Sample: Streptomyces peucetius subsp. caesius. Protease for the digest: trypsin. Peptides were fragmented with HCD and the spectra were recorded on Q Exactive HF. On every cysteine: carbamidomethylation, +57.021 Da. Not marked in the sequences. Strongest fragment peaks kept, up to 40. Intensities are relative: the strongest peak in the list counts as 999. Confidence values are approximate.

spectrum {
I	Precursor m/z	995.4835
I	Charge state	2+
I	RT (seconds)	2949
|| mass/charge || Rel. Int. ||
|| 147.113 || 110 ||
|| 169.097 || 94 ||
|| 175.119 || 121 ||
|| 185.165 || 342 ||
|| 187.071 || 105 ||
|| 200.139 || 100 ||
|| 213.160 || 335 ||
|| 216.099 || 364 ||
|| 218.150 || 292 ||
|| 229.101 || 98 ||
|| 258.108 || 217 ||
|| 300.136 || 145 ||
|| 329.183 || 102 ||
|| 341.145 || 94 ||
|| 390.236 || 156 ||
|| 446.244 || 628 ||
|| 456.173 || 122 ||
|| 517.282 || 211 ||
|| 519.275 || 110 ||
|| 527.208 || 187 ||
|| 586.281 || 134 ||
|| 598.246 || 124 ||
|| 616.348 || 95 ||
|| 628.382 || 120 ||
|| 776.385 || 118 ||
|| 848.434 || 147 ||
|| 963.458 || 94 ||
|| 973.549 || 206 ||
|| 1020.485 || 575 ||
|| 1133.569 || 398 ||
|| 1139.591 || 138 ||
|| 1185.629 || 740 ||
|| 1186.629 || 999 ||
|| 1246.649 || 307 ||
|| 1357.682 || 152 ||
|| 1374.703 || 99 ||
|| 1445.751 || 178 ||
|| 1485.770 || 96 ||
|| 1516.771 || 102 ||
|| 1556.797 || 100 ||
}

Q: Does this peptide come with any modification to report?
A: None.

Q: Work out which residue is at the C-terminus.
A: Lysine, i.e. K.

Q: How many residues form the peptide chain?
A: Residue count: 20.

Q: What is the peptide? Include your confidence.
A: TDGEAAAQLLGDTDLETAAK (near certain)

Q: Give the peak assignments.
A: y1 at 147.113, y2 at 218.150, y4 at 390.236, y5 at 519.275, y8 at 848.434, y9 at 963.458, y10 at 1020.485, y11 at 1133.569, y12 at 1246.649, y13 at 1374.703, y14 at 1445.751, y15 at 1516.771, y2-H2O at 200.139, y13-NH3 at 1357.682, b5-H2O at 456.173, b6-H2O at 527.208, b7-H2O at 598.246, internal-GEA at 258.108